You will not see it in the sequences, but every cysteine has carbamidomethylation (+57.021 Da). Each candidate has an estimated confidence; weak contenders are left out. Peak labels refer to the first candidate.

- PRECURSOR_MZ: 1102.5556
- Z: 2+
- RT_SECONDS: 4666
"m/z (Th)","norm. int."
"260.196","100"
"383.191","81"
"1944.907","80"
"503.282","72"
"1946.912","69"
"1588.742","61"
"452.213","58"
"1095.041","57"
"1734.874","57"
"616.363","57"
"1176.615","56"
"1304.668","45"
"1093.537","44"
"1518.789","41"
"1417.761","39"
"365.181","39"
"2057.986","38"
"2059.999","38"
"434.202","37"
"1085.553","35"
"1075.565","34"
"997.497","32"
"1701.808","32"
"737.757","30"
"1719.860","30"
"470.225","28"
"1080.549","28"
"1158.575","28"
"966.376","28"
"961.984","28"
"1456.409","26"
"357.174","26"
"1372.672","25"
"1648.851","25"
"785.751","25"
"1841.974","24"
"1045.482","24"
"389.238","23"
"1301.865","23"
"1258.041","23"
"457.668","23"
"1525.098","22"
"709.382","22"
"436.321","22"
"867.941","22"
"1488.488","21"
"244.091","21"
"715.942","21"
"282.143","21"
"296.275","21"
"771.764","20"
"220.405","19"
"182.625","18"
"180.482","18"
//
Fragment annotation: 260.196 is y(2) +LK | 389.238 is y(3) +E | 503.282 is y(4) +N | 616.363 is y(5) +I | 1075.565 is y(9) | 1176.615 is y(10) +T | 1304.668 is y(11) +Q | 1417.761 is y(12) +L | 709.382 is y(12)++ | 1518.789 is y(13) +T | 1734.874 is y(15) +SE | 867.941 is y(15)++ | 961.984 is y(17)++ +TS | 997.497 is y(18)++ +A | 282.143 is b(3) +(-17.03)-QVA | 383.191 is b(4) +T | 470.225 is b(5) +S | 1372.672 is b(13) | 1588.742 is b(15) +SE | 1701.808 is b(16) +I | 1944.907 is b(18) +NE | 2057.986 is b(19) +L | 365.181 is b(4)-H2O | 452.213 is b(5)-H2O | 1093.537 is precursor-H2O++ | 244.091 is int(NE) | 357.174 is int(EIN)
Sequences that fit:
- (-17.03)-QVATSSETLQTSRSEINELK 99%
Formula: C91H154N26O37 | Theoretical neutral mass: 2203.0968 Da | Precursor error: -0.1 ppm | Bond coverage: 15 of 19 | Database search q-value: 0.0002 | Protein: Keratin 97 (LOC115578798, A0A671TRP5) | Position in protein: 269-288 | Precursor neutral mass: 2203.097 Da

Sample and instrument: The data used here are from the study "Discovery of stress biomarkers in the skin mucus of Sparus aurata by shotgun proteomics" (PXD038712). Sample origin: Sparus aurata. Conditions of this sample: material: skin mucus; treatment: hypoxia. Enzyme used for proteolysis: trypsin. MS instrument: Q Exactive.